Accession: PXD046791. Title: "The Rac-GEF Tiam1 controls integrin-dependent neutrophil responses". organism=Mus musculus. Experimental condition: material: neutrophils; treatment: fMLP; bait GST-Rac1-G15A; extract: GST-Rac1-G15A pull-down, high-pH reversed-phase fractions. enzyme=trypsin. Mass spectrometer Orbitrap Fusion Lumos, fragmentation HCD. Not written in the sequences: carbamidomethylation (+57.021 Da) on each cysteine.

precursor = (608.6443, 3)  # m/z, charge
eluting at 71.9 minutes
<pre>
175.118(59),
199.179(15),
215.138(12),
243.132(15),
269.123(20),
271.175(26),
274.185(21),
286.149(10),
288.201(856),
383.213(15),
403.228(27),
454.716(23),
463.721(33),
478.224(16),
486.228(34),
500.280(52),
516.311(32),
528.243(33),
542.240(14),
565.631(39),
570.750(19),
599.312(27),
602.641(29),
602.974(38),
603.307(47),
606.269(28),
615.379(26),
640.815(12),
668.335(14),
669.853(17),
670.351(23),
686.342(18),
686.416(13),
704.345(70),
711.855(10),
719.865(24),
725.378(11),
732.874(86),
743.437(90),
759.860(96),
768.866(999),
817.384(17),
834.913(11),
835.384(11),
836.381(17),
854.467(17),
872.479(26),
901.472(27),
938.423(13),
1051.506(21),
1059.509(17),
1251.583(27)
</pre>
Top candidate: ERAEISMLEGAVLDIR + a sodium ion in place of a proton (+21.982 Da) (site open)
P(correct): 90%
Alternatives: none found
Protein's organism: Schistosoma japonicum; Precursor neutral mass: 1822.911 Da
Fragment assignments: y1 = 175.118; int(EI-28) = 215.138; int(EI) = 243.132; b2-17 = 269.123; y2-17 = 271.175; b2 = 286.149; y2 = 288.201; y3 = 403.228; b4 = 486.228; y4 = 516.311; y15^3 = 565.631; b5 = 599.312; prec-18^3 = 602.641; prec-17^3 = 602.974; prec-17^3+i = 603.307; y5 = 615.379; b6-18 = 668.335; y12^2 = 669.853; y12^2+i = 670.351; b6 = 686.342; y6 = 686.416; y7 = 743.437; b14-18^2 = 759.860; b14^2 = 768.866; b7 = 817.384